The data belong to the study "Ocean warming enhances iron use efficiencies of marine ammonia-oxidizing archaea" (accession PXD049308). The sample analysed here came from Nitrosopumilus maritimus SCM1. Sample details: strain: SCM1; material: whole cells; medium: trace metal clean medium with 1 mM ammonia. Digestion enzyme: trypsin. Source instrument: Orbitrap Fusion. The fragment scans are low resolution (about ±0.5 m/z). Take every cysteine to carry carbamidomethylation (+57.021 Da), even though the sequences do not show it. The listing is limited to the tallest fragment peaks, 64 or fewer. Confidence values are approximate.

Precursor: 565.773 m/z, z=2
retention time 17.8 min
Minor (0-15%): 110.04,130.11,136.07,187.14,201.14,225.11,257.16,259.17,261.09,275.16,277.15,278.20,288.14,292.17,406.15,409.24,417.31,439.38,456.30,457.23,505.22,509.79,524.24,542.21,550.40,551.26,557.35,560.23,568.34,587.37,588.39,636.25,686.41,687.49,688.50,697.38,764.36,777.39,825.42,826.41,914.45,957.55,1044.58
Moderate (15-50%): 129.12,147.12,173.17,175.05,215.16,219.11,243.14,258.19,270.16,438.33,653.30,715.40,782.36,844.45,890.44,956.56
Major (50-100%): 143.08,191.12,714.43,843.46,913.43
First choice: SSLEFEYQK (prob. 99%)
Monoisotopic mass: 1129.5292 Da
Matched intensity: 43%
Bonds covered: 5 of 8
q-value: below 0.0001
Protein's organism: Nitrosopumilus maritimus
Order not shown by the fragments: F5-E6, Q8-K9
Ion assignments: 129.12 y1-H2O | 136.07 immonium Y | 147.12 a2 or y1 | 175.05 b2 | 257.16 y2-H2O | 258.19 y2-NH3 | 270.16 b3-H2O | 275.16 y2 | 288.14 b3 | 417.31 b4 | 438.33 y3 | 439.38 y3+i | 550.40 y4-NH3 | 697.38 y5-NH3 | 714.43 y5 | 715.40 y5+i | 825.42 y6-H2O | 826.41 y6-NH3 | 843.46 y6 | 844.45 y6+i | 956.56 y7 | 957.55 y7+i